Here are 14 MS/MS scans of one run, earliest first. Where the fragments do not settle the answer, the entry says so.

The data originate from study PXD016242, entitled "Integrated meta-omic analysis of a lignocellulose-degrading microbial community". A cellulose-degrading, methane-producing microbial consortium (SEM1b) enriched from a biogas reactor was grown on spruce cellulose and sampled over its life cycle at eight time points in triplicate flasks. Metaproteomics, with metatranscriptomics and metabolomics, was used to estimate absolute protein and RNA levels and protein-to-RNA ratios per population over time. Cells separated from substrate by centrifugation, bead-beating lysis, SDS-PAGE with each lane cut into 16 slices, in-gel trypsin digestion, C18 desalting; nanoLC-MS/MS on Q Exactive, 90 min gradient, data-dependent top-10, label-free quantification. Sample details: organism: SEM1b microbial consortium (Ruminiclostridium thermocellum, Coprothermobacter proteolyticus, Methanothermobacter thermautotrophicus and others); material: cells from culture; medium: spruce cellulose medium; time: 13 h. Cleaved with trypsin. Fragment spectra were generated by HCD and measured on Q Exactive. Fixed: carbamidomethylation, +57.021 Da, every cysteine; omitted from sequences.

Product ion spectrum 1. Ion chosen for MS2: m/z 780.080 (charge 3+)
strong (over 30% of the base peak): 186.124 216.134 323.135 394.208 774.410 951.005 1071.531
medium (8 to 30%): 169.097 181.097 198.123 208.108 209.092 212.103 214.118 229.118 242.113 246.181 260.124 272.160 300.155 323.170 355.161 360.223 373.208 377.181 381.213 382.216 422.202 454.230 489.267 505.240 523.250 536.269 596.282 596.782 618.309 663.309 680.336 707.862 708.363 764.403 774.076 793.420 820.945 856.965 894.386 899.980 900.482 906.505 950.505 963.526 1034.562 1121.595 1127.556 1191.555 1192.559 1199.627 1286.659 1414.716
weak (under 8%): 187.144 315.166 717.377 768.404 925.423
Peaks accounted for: internal NV-CO at 186.124; a2 at 198.123; b2-H2O at 208.108; b2-NH3 at 209.092; internal PN at 212.103; internal NV at 214.118; internal SK at 216.134; internal VE at 229.118; internal TSA-H2O at 242.113; y2 at 246.181; internal TSA at 260.124; internal SAL at 272.160; internal NVT at 315.166; b3-NH3 at 323.135; internal PEQ at 355.161; y3 at 360.223; internal TSAL at 373.208; b4-NH3 at 422.202; internal PEQV at 454.230; y4 at 489.267; b5-NH3 at 523.250; y9 2+ at 536.269; y5 at 618.309; b7-H2O at 680.336; y13 2+ at 707.862; y13 2+ iso1 at 708.363; y6 at 717.377; y14 2+ at 764.403; p-H2O 3+ at 774.076; p-NH3 3+ at 774.410; b8-H2O at 793.420; y15 2+ at 820.945; y17 2+ at 899.980; y17 2+ iso1 at 900.482; b9-H2O at 906.505; y18 2+ at 950.505; y18 2+ iso1 at 951.005; b10-H2O at 963.526; b11-H2O at 1034.562; y9 at 1071.531; b12-H2O at 1121.595; y10 at 1199.627; y11 at 1286.659; y13 at 1414.716
Possible sequences: {"QPNVTSALIGASKPEQVEENVK": 0.99}
Modified residues: none
Intensity explained: 79%
Protein match: Aldo/keto reductase (Cthe_0283, A3DC43)

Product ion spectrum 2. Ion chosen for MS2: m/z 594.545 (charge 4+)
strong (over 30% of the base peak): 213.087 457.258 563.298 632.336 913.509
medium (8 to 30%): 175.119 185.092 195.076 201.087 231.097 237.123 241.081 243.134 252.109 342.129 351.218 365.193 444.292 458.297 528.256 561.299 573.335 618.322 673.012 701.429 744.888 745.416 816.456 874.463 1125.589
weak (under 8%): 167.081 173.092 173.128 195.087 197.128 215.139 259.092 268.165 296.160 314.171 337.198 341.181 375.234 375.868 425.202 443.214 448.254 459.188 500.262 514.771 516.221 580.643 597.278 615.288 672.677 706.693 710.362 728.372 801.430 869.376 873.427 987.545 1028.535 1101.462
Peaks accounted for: y1 at 175.119; internal PD-CO at 185.092; internal GH at 195.087; internal PD at 213.087; a2 at 231.097; b2-H2O at 241.081; internal GGH at 252.109; b2 at 259.092; internal PDK at 341.181; b3-H2O at 342.129; y6 2+ at 351.218; internal GGHI at 365.193; y10 3+ at 375.868; y4 at 444.292; y8-H2O 2+ at 448.254; y8 2+ at 457.258; y9 2+ at 514.771; y10 2+ at 563.298; y5 at 573.335; y17 3+ at 618.322; y18 3+ at 672.677; y18 3+ iso1 at 673.012; y6 at 701.429; y13 2+ at 744.888; y14 2+ at 801.430; y7 at 816.456; b8-H2O at 869.376; y8 at 913.509; y9 at 1028.535; y10 at 1125.589
Possible sequences: {"EETYGGHIYSIPDPDKEGVIR": 0.99}
Modified residues: none
Intensity explained: 63%
Protein match: Extracellular solute-binding protein family 3 (Cthe_2789, A3DJ59)

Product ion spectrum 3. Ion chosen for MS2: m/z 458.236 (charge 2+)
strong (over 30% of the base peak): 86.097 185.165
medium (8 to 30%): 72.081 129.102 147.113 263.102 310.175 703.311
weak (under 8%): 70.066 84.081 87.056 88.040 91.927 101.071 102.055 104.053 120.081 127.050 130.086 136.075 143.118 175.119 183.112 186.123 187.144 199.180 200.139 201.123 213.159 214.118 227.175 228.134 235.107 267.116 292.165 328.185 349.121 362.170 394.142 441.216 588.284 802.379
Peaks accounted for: imm(V) at 72.081; imm(K-NH3) at 84.081; imm(L/I) at 86.097; imm(D) at 88.040; imm(M) at 104.053; imm(F) at 120.081; y1-H2O at 129.102; y1-NH3 at 130.086; imm(Y) at 136.075; y1 at 147.113; a2 at 185.165; b2 at 213.159; internal DF-CO at 235.107; internal DF at 263.102; y2-H2O at 292.165; y2 at 310.175; b3 at 328.185; internal VDF at 362.170; internal DFM at 394.142; y3 at 441.216; y4 at 588.284; y5 at 703.311; y6 at 802.379
Possible sequences: {"LVDFMYK": 0.99}
Modified residues: none
Intensity explained: 89%
Protein match: Cellulase (Cthe_0608, A3DD14)

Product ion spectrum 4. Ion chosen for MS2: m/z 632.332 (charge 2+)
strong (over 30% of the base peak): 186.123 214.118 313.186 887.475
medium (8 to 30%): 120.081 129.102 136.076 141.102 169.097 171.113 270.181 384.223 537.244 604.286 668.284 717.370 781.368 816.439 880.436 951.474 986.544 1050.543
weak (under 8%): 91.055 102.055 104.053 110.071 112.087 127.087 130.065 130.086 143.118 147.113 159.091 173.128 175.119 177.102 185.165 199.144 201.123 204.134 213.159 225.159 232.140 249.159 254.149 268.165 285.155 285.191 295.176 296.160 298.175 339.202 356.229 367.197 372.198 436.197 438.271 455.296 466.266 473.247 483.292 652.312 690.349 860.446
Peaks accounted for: imm(M) at 104.053; imm(R-NH3) at 112.087; internal VA-CO at 143.118; internal VA at 171.113; y1 at 175.119; internal VI-CO at 185.165; a2 at 186.123; internal VV at 199.144; internal VI at 213.159; b2 at 214.118; y2 at 232.140; internal VVA at 270.181; a3 at 285.191; b3-H2O at 295.176; b3-NH3 at 296.160; b3 at 313.186; a4 at 356.229; b4-NH3 at 367.197; y4-CH4SO at 372.198; b4 at 384.223; y4 at 436.197; a5 at 455.296; b5-NH3 at 466.266; y5-CH4SO at 473.247; b5 at 483.292; y5 at 537.244; y6-CH4SO at 604.286; y6 at 668.284; y7-CH4SO at 717.370; y7 at 781.368; y8-CH4SO at 816.439; y8 at 880.436; y9-CH4SO at 887.475; y9 at 951.474; y10-CH4SO at 986.544; y10 at 1050.543
Possible sequences: {"NVVAVIMTGM(+15.99)GR": 0.99}
Modified residues: oxidation on M10
Intensity explained: 81%
Protein match: Protein-glutamate methylesterase/protein-glutamine glutaminase (cheB, A3DCP8)

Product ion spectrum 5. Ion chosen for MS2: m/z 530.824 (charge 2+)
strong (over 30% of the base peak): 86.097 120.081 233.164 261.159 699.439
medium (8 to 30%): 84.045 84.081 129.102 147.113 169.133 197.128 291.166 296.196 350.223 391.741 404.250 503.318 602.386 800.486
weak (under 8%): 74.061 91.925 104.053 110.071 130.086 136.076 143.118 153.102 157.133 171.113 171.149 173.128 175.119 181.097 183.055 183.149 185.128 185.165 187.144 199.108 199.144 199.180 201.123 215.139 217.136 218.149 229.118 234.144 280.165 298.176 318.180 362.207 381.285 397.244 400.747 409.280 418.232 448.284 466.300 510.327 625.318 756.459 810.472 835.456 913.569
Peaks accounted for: imm(T) at 74.061; imm(K-NH3) at 84.081; imm(L/I) at 86.097; imm(F) at 120.081; y1-H2O at 129.102; y1-NH3 at 130.086; internal IG-CO at 143.118; y1 at 147.113; internal PV-CO at 169.133; internal IG at 171.113; internal VV-CO at 171.149; internal TP-H2O at 181.097; internal LT-CO at 187.144; internal PV at 197.128; internal TP at 199.108; internal VV at 199.144; internal LT at 215.139; a2 at 233.164; y2 at 234.144; b2 at 261.159; internal TPV-H2O at 280.165; y3 at 291.166; internal PVV at 296.196; internal TPV at 298.176; y7 2+ at 350.223; b3 at 362.207; y8-H2O 2+ at 391.741; internal TPVV at 397.244; y8 2+ at 400.747; y4 at 404.250; internal PVVI at 409.280; y9-H2O 2+ at 448.284; internal PVVIG at 466.300; y5 at 503.318; y6 at 602.386; y7 at 699.439; y8 at 800.486; y9 at 913.569
Possible sequences: {"FLTPVVIGSK": 0.99}
Modified residues: none
Intensity explained: 88%
Protein match: 4-hydroxythreonine-4-phosphate dehydrogenase (Cthe_0928, A3DDY3)

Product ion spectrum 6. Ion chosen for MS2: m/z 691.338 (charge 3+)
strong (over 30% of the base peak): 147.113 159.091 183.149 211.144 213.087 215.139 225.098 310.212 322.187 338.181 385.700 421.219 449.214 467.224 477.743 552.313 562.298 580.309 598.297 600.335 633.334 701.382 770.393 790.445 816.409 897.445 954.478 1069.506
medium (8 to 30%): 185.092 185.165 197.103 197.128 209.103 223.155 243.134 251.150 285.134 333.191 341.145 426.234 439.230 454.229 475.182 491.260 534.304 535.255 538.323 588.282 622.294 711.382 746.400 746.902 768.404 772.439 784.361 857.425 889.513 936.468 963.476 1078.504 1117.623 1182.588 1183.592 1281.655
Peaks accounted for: y1 at 147.113; b3 at 322.187; y10 2+ at 588.282; b5 at 598.297; y5 at 600.335; y6 at 701.382; b6 at 711.382; b7 at 768.404; y7 at 816.409; b8 at 897.445; y8 at 963.476; y9 at 1078.504
Possible sequences: {"IAHFEIGEPDFDTPENIK": 0.99}
Modified residues: none
Intensity explained: 19%
Protein match: Aminotransferase (COPRO5265_1194, B5Y9Q5)
Further peaks fit a co-eluting peptide: ELSHLPIVLDPSHAAGTWK (3+), giving b2 at 243.134; y2 at 333.191; b4 at 467.224; y4 at 491.260; y5 at 562.298; b5 at 580.309; y6 at 633.334; y7 at 770.393; b7 at 790.445; y8 at 857.425; b8 at 889.513; y9 at 954.478; y10 at 1069.506; b10 at 1117.623; y11 at 1182.588; y12 at 1281.655

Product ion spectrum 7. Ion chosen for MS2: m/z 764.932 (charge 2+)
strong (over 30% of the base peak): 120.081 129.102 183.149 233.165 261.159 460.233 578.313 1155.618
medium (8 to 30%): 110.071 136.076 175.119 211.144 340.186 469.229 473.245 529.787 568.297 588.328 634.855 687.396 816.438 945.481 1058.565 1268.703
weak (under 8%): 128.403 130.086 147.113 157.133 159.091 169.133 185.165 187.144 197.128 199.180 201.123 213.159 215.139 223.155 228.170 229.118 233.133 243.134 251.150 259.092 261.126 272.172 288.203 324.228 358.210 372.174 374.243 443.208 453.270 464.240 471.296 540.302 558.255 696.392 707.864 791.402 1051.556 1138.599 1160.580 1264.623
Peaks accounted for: imm(F) at 120.081; y1 at 175.119; internal LP-CO at 183.149; internal EV-CO at 201.123; internal LP at 211.144; internal LE-CO at 215.139; internal VK at 228.170; internal EV at 229.118; a2 at 233.165; internal LE at 243.134; internal EE at 259.092; b2 at 261.159; internal LPL at 324.228; internal PLE at 340.186; internal FLP at 358.210; internal LEE at 372.174; b3 at 374.243; y4-NH3 at 443.208; internal LPLE at 453.270; y4 at 460.233; y8-H2O 2+ at 464.240; internal PLEE at 469.229; b4 at 471.296; y8 2+ at 473.245; y9 2+ at 529.787; internal PLEEV at 568.297; y10 2+ at 578.313; y5 at 588.328; y11 2+ at 634.855; y6 at 687.396; internal PLEEVK at 696.392; y7 at 816.438; y8 at 945.481; y9 at 1058.565; y10-NH3 at 1138.599; y10 at 1155.618; y11 at 1268.703
Possible sequences: {"IFLPLEEVKPGMR": 0.99}
Modified residues: none
Intensity explained: 83%
Protein match: Metal dependent phosphohydrolase (Cthe_0898, A3DDV3)

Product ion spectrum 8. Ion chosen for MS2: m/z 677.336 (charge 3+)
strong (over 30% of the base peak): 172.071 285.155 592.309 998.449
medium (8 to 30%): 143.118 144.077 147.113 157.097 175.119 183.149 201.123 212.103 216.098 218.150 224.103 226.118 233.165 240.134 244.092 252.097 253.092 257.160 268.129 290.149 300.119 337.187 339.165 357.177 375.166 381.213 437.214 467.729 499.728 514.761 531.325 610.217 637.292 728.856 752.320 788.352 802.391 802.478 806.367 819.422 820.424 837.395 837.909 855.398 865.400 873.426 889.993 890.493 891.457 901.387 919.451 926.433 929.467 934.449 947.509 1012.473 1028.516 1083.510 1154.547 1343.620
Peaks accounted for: y1 at 147.113; b3 at 216.098; y8-CH4SO 2+ at 467.729; y8 2+ at 499.728; b8-H2O at 788.352; b8 at 806.367; y7-CH4SO at 837.395; a9 at 891.457; b9 at 919.451; y8-CH4SO at 934.449; y8 at 998.449
Possible sequences: {"SGAVNYDVLIPSDYM(+15.99)IEK": 0.90}
Modified residues: oxidation on M15
Intensity explained: 18%
Protein match: Extracellular solute-binding protein family 1 (Cthe_0747, A3DDF3)

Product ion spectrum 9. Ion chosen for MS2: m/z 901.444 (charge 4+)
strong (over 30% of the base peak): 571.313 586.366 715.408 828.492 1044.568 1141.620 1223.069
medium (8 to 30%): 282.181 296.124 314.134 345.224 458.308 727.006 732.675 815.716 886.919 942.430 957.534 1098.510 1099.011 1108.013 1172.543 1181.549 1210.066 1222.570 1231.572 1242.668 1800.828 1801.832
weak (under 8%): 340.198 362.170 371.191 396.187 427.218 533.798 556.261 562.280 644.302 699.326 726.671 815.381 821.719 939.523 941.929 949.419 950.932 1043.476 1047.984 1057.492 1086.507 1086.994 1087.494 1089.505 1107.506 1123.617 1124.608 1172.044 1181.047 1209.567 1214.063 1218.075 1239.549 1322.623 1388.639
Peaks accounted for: b3-H2O at 282.181; internal PSE-H2O at 296.124; internal PSE at 314.134; internal PNK at 340.198; y3 at 345.224; internal VFD at 362.170; internal IEQ at 371.191; internal PSEI at 427.218; y4 at 458.308; internal PSEIE at 556.261; y10 2+ at 571.313; y5 at 586.366; y6 at 715.408; y7 at 828.492; y8-H2O at 939.523; y8 at 957.534; y9 at 1044.568; b19-H2O 2+ at 1047.984; b20-H2O 2+ at 1098.510; b20-H2O 2+ iso1 at 1099.011; b20 2+ at 1107.506; b20 2+ iso1 at 1108.013; y10-H2O at 1123.617; y10 at 1141.620; b21-H2O 2+ at 1172.044; b21-NH3 2+ at 1172.543; b21 2+ at 1181.047; b21 2+ iso1 at 1181.549; b22-H2O 2+ at 1222.570; b22-NH3 2+ at 1223.069; b22 2+ at 1231.572; y11 at 1242.668; b11 at 1322.623; b15 at 1800.828; b15 iso1 at 1801.832
Possible sequences: {"LSVFDPNKEYEFHGHPGGTTFTPSEIEQILRG": 0.90}
Modified residues: none
Intensity explained: 77%
Protein match: Ketoisovalerate oxidoreductase subunit VorB (VOR) (2-oxoisovalerate oxidoreductase beta chain) (2-oxoisovalerate ferredoxinreductase subunit beta) (COPRO5265_0785, B5Y8N5)

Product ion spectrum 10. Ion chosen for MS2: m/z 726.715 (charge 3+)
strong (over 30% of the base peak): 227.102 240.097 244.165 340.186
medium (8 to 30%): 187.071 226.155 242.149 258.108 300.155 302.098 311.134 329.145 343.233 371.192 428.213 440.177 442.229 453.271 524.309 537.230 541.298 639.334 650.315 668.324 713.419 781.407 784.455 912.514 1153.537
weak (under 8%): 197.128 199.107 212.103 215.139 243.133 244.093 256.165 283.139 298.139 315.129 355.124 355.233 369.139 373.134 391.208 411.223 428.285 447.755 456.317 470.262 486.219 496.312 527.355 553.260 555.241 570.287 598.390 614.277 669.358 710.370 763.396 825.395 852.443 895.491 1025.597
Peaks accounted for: y2-H2O at 226.155; b2-NH3 at 240.097; y2 at 244.165; internal AAL at 256.165; internal ADA at 258.108; internal APN at 283.139; internal GEL at 300.155; internal DGE at 302.098; b3-NH3 at 311.134; internal QAD at 315.129; internal ADAA at 329.145; y3 at 343.233; internal AALV at 355.233; internal ELQ at 371.192; internal GELQ at 428.213; internal ELQA at 442.229; y9-H2O 2+ at 447.755; y4 at 456.317; y5 at 527.355; y6 at 598.390; y7 at 713.419; y8 at 784.455; y9-NH3 at 895.491; y9 at 912.514; y10 at 1025.597; b11 at 1153.537
Possible sequences: {"QQAPNLLSDGELQADAALVPK": 0.90}
Modified residues: none
Intensity explained: 55%
Protein match: Phosphate acetyltransferase (pta, F4LVK8)

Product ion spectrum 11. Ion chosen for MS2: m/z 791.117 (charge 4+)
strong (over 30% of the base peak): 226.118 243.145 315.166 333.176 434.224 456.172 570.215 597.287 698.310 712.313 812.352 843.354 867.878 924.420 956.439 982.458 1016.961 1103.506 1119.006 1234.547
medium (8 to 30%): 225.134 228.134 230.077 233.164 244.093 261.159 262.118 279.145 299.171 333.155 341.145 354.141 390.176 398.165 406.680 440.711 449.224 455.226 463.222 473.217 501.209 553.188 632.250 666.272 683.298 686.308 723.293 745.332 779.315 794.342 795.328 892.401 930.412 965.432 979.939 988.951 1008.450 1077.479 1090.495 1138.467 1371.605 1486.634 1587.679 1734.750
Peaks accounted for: b2-H2O at 225.134; b2-NH3 at 226.118; internal NL at 228.134; internal DN at 230.077; internal IF-CO at 233.164; b2 at 243.145; internal DQ at 244.093; internal IF at 261.159; internal GFG at 262.118; internal GQI at 299.171; y3-H2O at 315.166; internal FGQ at 333.155; y3 at 333.176; b6-NH3 2+ at 341.145; internal TDH at 354.141; internal GFGQ at 390.176; b7-NH3 2+ at 398.165; b7 2+ at 406.680; y4 at 434.224; b4 at 455.226; internal PDQD at 456.172; b8 2+ at 463.222; internal FTDH at 501.209; internal PDQDN at 570.215; y5 at 597.287; internal PDQDNL at 683.298; y11 2+ at 686.308; b6 at 698.310; y6 at 712.313; y13 2+ at 794.342; b7-NH3 at 795.328; b7 at 812.352; y7 at 843.354; y14 2+ at 867.878; y15 2+ at 924.420; y8 at 956.439; b9-NH3 at 965.432; y16-NH3 2+ at 979.939; b9 at 982.458; y17-NH3 2+ at 1008.450; y17 2+ at 1016.961; y18 2+ at 1090.495; y9 at 1103.506; y19 2+ at 1119.006; y10 at 1234.547; y11 at 1371.605; y12 at 1486.634; y13 at 1587.679; y14 at 1734.750
Possible sequences: {"NKPDQDNLGFGQIFTDHMFIMDYTEGK": 0.99}
Modified residues: none
Intensity explained: 87%
Protein match: Branched-chain-amino-acid aminotransferase (Cthe_0856, A3DDR1)

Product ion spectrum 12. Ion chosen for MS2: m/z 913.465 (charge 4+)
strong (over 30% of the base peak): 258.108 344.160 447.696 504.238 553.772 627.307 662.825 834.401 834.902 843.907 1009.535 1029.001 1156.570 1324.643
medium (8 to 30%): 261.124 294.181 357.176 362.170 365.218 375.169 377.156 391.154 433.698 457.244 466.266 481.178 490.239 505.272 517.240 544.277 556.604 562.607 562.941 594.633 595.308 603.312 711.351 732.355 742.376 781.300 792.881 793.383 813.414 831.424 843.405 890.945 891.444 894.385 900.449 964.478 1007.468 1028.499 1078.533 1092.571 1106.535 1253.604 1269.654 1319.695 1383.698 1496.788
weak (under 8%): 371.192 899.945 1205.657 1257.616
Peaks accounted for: internal QE at 258.108; internal PY at 261.124; y2 at 294.181; internal PYT-H2O at 344.160; internal QEV at 357.176; internal PYT at 362.170; y3 at 365.218; internal IQE at 371.192; internal NIM(+15.99) at 375.169; b8 2+ at 391.154; b9 2+ at 447.696; internal IM(+15.99)PV at 457.244; y4 at 466.266; b6 at 481.178; b10 2+ at 504.238; y9 2+ at 505.272; internal PVAFE at 544.277; b11 2+ at 553.772; b16 3+ at 562.607; b16 3+ iso1 at 562.941; y5 at 595.308; internal PYTIQ at 603.312; b12 2+ at 627.307; b13 2+ at 662.825; b14 2+ at 711.351; internal PYTIQE at 732.355; y6 at 742.376; b8 at 781.300; b15 2+ at 792.881; b15 2+ iso1 at 793.383; y7 at 813.414; b16-H2O 2+ at 834.401; b16-H2O 2+ iso1 at 834.902; b16 2+ at 843.405; b16 2+ iso1 at 843.907; b17-H2O 2+ at 890.945; b17-H2O 2+ iso1 at 891.444; b9 at 894.385; b17 2+ at 899.945; b17 2+ iso1 at 900.449; b10 at 1007.468; y9 at 1009.535; b19 2+ at 1028.499; b19 2+ iso1 at 1029.001; y10-CH4SO at 1092.571; b11 at 1106.535; y10 at 1156.570; y11-CH4SO at 1205.657; b12 at 1253.604; y11 at 1269.654; y12-CH4SO at 1319.695; b13 at 1324.643; y12 at 1383.698; y13 at 1496.788
Possible sequences: {"GGGHGDYHLIVFAPYTIQEVINIM(+15.99)PVAFETAFK": 0.99}
Modified residues: oxidation on M24
Intensity explained: 92%
Protein match: Ketoisovalerate oxidoreductase subunit VorB (VOR) (2-oxoisovalerate oxidoreductase beta chain) (2-oxoisovalerate ferredoxinreductase subunit beta) (COPRO5265_0785, B5Y8N5)

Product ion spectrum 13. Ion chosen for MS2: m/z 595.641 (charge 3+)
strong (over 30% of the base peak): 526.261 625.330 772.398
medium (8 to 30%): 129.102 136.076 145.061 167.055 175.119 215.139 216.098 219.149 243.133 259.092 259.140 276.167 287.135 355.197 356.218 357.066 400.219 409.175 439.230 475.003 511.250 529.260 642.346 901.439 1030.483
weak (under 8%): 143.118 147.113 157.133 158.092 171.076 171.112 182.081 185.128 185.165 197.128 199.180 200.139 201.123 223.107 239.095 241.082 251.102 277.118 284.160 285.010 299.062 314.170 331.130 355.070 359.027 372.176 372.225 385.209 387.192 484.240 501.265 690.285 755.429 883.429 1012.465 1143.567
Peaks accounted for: imm(Y) at 136.076; b2 at 145.061; internal AL-CO at 157.133; y1-NH3 at 158.092; y1 at 175.119; internal AL at 185.128; internal LE-CO at 215.139; b3 at 216.098; internal SY-CO at 223.107; internal EE-H2O at 241.082; internal LE at 243.133; internal SY at 251.102; internal EE at 259.092; y2-NH3 at 259.140; y2 at 276.167; internal EF at 277.118; b4 at 287.135; internal ALE at 314.170; internal LEL at 356.218; internal LEE at 372.176; a5 at 372.225; internal AALE at 385.209; b5 at 400.219; y3 at 439.230; a6 at 501.265; b6-H2O at 511.250; y4 at 526.261; b6 at 529.260; y5 at 625.330; b7 at 642.346; b8 at 755.429; y6 at 772.398; y7-H2O at 883.429; y7 at 901.439; y8-H2O at 1012.465; y8 at 1030.483; y9 at 1143.567
Possible sequences: {"SGAALELLEEFVSYTR": 0.99}
Modified residues: none
Intensity explained: 76%
Protein match: Anthranilate phosphoribosyltransferase (trpD, O27698)

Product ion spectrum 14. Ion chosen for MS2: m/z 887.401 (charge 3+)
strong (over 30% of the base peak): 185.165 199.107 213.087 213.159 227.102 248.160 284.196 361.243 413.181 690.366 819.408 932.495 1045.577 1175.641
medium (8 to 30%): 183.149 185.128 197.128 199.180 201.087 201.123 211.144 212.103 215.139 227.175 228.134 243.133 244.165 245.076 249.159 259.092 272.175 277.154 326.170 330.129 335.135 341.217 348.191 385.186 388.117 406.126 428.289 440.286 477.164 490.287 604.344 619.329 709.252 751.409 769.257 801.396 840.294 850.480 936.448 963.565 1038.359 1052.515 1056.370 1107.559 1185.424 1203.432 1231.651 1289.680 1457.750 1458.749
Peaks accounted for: y2 at 248.160; internal EAE at 330.129; y3 at 361.243; internal EEM(+15.99)-H2O at 388.117; internal EEM(+15.99) at 406.126; internal PEW at 413.181; internal EEM(+15.99)A at 477.164; y4 at 490.287; y5 at 619.329; y6 at 690.366; b6 at 769.257; y7-H2O at 801.396; y7 at 819.408; b7 at 840.294; y8 at 932.495; b9-H2O at 1038.359; y9 at 1045.577; b9 at 1056.370; b10-H2O at 1185.424; b10 at 1203.432; y10 at 1231.651; y12 at 1457.750; y12 iso1 at 1458.749
Possible sequences: {"MTMEEM(+15.99)AESFPEWLLEAEELTK": 0.50, "MTM(+15.99)EEMAESFPEWLLEAEELTK": 0.40, "M(+15.99)TMEEMAESFPEWLLEAEELTK": 0.10}
Protein match: Bifunctional glucose-6-phosphate/mannose-6-phosphate isomerase C-terminal domain-containing protein (COPRO5265_1302, B5YA06)